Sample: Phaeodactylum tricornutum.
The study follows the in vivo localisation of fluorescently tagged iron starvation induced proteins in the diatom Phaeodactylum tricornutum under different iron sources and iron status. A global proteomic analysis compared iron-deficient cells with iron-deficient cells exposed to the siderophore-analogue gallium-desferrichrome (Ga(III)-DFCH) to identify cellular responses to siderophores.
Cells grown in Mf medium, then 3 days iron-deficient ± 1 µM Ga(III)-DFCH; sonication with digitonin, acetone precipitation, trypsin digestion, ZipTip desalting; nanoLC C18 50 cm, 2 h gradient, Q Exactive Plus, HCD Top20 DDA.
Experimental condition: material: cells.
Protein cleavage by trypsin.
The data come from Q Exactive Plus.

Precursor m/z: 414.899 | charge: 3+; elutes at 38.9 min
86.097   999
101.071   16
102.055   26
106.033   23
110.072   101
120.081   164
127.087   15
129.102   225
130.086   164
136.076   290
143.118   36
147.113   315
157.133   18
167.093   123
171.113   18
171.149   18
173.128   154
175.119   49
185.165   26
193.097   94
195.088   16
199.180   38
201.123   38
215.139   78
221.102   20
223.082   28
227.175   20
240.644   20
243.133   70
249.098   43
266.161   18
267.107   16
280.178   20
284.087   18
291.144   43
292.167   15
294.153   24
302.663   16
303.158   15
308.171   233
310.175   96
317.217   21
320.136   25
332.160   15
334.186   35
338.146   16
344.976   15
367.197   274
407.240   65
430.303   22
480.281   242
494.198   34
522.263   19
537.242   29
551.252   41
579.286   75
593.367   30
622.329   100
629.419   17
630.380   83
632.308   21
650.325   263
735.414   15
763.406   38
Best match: [+57.0215]-LHVDGAILGYK, tentative; or LH[+57.0215]VDGAILGYK, doubtful
Positional isomers that this scan does not fully resolve.
Organism: Phaeodactylum tricornutum
Fragment ions, assuming the first: 86.097: L/I immonium, 110.072: H immonium, 129.102: y1-H2O, 130.086: y1-NH3, 136.076: Y immonium, 143.118: a1, 147.113: y1, 171.113: b1, 199.180: IL-CO internal, 227.175: IL internal, 240.644: y4++, 280.178: a2, 292.167: y2-H2O, 308.171: b2, 310.175: y2, 367.197: y3, 407.240: b3, 480.281: y4, 522.263: b4, 579.286: b5, 593.367: y5, 622.329: a6, 632.308: b6-H2O, 650.325: b6, 735.414: a7, 763.406: b7